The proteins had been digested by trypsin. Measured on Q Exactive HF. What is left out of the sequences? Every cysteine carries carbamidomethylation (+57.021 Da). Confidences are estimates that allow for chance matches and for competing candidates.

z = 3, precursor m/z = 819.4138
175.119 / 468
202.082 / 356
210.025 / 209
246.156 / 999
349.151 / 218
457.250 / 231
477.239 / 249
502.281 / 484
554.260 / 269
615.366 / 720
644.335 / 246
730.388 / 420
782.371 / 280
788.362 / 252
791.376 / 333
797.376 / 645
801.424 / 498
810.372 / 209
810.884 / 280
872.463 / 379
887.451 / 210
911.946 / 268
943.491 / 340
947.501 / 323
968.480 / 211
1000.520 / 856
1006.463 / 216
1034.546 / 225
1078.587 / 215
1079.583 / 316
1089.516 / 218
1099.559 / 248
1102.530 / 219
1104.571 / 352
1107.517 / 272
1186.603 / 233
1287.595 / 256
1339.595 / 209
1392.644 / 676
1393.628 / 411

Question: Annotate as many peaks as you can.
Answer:
1000.520,y10
615.366,y5
801.424,y7
502.281,y4
175.119,y1
730.388,y6
872.463,y8
943.491,y9
1107.517,b10
554.260,b10++
1186.603,y12
1089.516,b10-H2O
1006.463,b9
1339.595,b12-H2O

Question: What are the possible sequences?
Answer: FRPVGGDYNTYSVGAAADIPVMR
Conf.: high

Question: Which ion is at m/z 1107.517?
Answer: The peak at m/z 1107.517 comes from b10, that is, the first 10 residues (FRPVGGDYNT), charge 1+.